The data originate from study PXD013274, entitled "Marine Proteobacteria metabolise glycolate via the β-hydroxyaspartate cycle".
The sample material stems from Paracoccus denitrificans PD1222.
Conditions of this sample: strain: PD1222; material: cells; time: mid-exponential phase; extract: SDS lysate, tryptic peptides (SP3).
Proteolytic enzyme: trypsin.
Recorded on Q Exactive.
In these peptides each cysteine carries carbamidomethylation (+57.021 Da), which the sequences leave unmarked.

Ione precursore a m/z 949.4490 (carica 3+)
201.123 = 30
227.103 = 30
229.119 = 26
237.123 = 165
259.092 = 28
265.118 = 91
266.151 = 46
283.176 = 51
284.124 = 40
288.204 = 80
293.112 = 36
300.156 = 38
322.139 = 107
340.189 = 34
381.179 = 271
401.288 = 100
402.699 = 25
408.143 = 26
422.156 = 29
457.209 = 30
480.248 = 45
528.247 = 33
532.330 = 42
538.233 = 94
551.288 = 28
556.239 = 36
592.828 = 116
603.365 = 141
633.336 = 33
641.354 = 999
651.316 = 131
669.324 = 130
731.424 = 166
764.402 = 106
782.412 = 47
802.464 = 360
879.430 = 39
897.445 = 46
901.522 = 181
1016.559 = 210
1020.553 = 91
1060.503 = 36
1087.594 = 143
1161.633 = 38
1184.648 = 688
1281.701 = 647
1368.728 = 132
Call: TYGYALLDYEECSPPADVAQAMLLR 99%
Mods: only the fixed ones; Elemental formula: C126H192N30O41S2; Explained intensity: 93%; Bonds covered: 19 of 24; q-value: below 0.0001; Precursor neutral mass: 2845.325 Da
Labelled peaks:
mz,ion
201.123,int. LD-CO
229.119,int. LD
237.123,a2
259.092,int. EE
265.118,b2
266.151,int. PPA
284.124,int. PAD
288.204,y2
293.112,int. YE
322.139,b3
381.179,int. PPAD
401.288,y3
408.143,int. DYE
422.156,int. YEE
480.248,int. PPADV
528.247,a5
532.330,y4
538.233,b5-H2O
556.239,b5
592.828,y11²⁺
603.365,y5
641.354,y12²⁺
651.316,b6-H2O
669.324,b6
731.424,y6
764.402,b7-H2O
782.412,b7
802.464,y7
879.430,b8-H2O
897.445,b8
901.522,y8
1016.559,y9
1060.503,b9
1087.594,y10
1184.648,y11
1281.701,y12
1368.728,y13